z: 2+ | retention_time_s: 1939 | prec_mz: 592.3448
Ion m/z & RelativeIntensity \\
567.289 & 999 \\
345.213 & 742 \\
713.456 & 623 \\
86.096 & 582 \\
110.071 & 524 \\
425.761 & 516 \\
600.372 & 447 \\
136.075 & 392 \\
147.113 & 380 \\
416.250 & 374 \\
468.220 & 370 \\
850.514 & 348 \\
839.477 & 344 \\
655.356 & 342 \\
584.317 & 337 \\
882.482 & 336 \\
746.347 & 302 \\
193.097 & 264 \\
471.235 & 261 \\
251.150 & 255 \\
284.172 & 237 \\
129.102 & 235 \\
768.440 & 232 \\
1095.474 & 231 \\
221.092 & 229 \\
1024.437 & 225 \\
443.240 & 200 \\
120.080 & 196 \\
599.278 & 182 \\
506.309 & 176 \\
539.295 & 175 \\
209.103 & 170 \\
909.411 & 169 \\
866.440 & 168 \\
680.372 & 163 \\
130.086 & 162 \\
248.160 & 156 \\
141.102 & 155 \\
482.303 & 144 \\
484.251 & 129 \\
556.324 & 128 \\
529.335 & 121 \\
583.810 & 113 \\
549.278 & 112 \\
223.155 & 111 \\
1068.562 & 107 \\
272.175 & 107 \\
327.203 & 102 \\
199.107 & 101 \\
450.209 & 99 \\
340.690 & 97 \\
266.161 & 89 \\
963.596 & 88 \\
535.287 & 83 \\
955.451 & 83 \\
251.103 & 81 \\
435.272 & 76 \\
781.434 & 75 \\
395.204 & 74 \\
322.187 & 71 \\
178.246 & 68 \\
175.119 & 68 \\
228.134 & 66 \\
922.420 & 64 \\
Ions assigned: y1 = 147.113; y2 = 248.160; y3 = 345.213; y4 = 416.250; y5 = 529.335; y6 = 600.372; y7 = 713.456; y8 = 850.514; y8(2+) = 425.761; y9 = 963.596; y9(2+) = 482.303; b2 = 221.092; b4 = 471.235; b5 = 584.317; b6 = 655.356; b7 = 768.440; b8 = 839.477; y1-18 = 129.102; y1-17 = 130.086; y3-18 = 327.203; a2 = 193.097; a4 = 443.240; a5 = 556.324; PT internal = 199.107; LH-28 internal = 223.155; LH internal = 251.150; HLA internal = 322.187; LHLA internal = 435.272; L/I immonium = 86.096; H immonium = 110.071; Y immonium = 136.075
First choice: GYLHLAIAPTK (confident, 99%)
Modifications: none
Intensity explained: 61%
Order taken from the database: G1-Y2
Probable co-eluting peptide: HASTAVIADYFDAEHK (3+, m/z 592.28): b2 = 209.103; y2 = 284.172; b5 = 468.220; y4 = 484.251; b6 = 567.289; y5 = 599.278; b7 = 680.372; y6 = 746.347; b9 = 866.440; y7 = 909.411; y8 = 1024.437; y9 = 1095.474

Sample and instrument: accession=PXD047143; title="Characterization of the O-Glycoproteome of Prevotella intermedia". Derived from Prevotella intermedia ATCC 25611 = DSM 20706. Experimental condition: strain: ATCC 25611. Digestion of the proteins employed trypsin. The instrument in this experiment was Orbitrap Fusion Lumos; ions were fragmented by HCD.